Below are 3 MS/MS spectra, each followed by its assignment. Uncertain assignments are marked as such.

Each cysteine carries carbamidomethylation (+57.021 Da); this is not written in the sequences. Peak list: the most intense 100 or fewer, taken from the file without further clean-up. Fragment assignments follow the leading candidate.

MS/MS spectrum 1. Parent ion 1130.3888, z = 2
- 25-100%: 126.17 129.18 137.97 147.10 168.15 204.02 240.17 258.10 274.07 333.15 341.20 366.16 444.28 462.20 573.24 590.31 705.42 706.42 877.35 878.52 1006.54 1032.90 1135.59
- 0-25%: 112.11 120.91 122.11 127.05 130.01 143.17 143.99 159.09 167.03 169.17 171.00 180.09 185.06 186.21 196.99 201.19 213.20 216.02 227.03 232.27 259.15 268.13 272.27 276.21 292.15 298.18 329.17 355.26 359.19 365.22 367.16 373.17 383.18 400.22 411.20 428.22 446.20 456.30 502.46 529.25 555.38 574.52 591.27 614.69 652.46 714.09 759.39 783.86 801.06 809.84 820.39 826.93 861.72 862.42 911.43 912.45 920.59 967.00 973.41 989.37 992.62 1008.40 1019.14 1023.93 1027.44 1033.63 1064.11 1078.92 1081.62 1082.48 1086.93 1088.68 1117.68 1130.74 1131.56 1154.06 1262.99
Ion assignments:
ion	m/z
y1	147.10
y2	276.21
y3	333.15
y4	462.20
y5	590.31
y6	705.42
y7	820.39
y8	877.35
y9	1006.54
b2	159.09
b3	258.10
b4	359.19
b5	446.20
y1-H2O	129.18
y5-NH3	573.24
y9-NH3	989.37
b3-H2O	240.17
b4-H2O	341.20
b5-H2O	428.22
b6-H2O	529.25
b10-H3PO4	1027.44
parent-H3PO4^2	1081.62
y5 isotope	591.27
y6 isotope	706.42
y8 isotope	878.52
Sequence: TGVTSTS[Phospho]DS[Phospho]EEEGDDQEGEK (0.45) / TGVTST[Phospho]SDS[Phospho]EEEGDDQEGEK (0.25) / TGVTST[Phospho]S[Phospho]DSEEEGDDQEGEK (0.10) / TGVTS[Phospho]TSDS[Phospho]EEEGDDQEGEK (0.10)
Protein match: PC4 and SFRS1-interacting protein (PSIP1, O75475)

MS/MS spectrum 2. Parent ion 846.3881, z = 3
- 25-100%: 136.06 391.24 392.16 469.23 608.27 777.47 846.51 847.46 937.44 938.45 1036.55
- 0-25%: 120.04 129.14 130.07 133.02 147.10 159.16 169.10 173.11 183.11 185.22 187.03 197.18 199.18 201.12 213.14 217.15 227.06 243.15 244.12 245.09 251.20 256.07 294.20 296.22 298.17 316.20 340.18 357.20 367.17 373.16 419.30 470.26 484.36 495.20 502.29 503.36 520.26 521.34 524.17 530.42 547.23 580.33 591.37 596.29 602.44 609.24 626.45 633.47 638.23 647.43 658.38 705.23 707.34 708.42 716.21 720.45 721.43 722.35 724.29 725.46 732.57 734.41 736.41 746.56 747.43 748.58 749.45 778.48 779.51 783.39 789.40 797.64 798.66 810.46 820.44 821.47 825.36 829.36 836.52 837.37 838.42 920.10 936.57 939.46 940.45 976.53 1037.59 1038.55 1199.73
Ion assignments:
ion	m/z
y1	147.10
y2	294.20
y3	391.24
y4	520.26
y5	633.47
y6	720.45
y7	777.47
y8	937.44
y8^2	469.23
y9	1036.55
b2	201.12
b5	596.29
b6	724.29
b11^2	626.45
y1-H2O	129.14
y4-H2O	502.29
b2-H2O	183.11
a2	173.11
a3	340.18
immonium F	120.04
immonium Y	136.06
y7 isotope	778.48
y8 isotope	938.45
y9 isotope	1037.59
Sequence: ISS[Phospho]LDQLVEGESYVCGSIEPFK (0.70) / IS[Phospho]SLDQLVEGESYVCGSIEPFK (0.25)
Protein match: Serine/threonine-protein kinase DCLK1 (DCLK1, O15075)

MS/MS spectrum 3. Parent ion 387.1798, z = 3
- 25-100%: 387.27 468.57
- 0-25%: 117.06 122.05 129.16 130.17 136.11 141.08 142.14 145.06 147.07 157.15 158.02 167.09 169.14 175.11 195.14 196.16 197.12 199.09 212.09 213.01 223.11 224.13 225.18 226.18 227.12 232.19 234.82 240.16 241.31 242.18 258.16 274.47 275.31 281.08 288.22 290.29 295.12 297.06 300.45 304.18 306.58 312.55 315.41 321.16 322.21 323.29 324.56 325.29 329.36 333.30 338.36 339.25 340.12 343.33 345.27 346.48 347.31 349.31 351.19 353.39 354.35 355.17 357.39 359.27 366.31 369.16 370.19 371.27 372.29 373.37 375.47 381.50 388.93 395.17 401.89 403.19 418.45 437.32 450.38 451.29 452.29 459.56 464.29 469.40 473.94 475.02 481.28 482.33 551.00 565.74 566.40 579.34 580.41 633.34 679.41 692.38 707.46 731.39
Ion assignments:
ion	m/z
y1	175.11
y2	232.19
y3	345.27
y4	482.33
y5	579.34
y5^2	290.29
b2	145.06
y7-H3PO4^2	375.47
b3-H2O	224.13
b8-H3PO4^2	359.27
Sequence: GSPATS[Phospho]PHLGR (0.50) / GS[Phospho]PATSPHLGR (0.35) / GSPAT[Phospho]SPHLGR (0.10)
Protein match: Ras and Rab interactor 1 (RIN1, Q13671)

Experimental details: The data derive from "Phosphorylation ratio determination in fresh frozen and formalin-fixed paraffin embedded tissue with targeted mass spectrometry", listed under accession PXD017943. Sample organism: Homo sapiens. Acquired on Orbitrap Fusion Lumos. Fragment m/z values are accurate only to about 0.5.